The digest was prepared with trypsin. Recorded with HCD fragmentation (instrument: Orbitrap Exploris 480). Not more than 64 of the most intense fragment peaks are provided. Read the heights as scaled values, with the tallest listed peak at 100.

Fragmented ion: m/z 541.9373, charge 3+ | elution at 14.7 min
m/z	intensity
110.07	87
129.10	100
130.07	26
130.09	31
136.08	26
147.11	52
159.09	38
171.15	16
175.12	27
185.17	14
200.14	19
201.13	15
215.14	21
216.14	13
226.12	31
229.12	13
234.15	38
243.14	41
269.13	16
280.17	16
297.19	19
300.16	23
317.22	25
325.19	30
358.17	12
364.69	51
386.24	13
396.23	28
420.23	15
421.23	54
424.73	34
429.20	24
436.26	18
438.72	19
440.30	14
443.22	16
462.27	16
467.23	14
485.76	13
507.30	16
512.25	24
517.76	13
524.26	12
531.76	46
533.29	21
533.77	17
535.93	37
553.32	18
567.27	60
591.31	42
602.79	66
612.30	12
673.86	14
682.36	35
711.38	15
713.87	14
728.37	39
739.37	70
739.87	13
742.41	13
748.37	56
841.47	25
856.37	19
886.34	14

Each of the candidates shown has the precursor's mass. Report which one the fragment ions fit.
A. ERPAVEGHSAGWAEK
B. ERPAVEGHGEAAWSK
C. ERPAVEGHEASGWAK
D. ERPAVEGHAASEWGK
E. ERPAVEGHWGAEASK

Best fit: B
How many b and y ions match? 8 for A, 13 for B, 7 for C, 7 for D and 9 for E.

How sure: high
Peaks accounted for: 129.10: y1-H2O, 110.07: imm H, 739.37: b7, 602.79: b12²⁺, 567.27: b11²⁺, 748.37: y7, 147.11: y1, 531.76: b10²⁺, 234.15: y2, 159.09: imm W, 535.93: precursor-H2O³⁺, 682.36: b6, 130.09: y1-NH3, 300.16: internal AVE, 438.72: b8²⁺, 553.32: b5, 443.22: y8²⁺, 269.13: b2-NH3, 201.13: internal VE-CO, 420.23: y3, 467.23: b9²⁺, 229.12: internal VE, 216.14: y2-H2O, 612.30: y12-H2O²⁺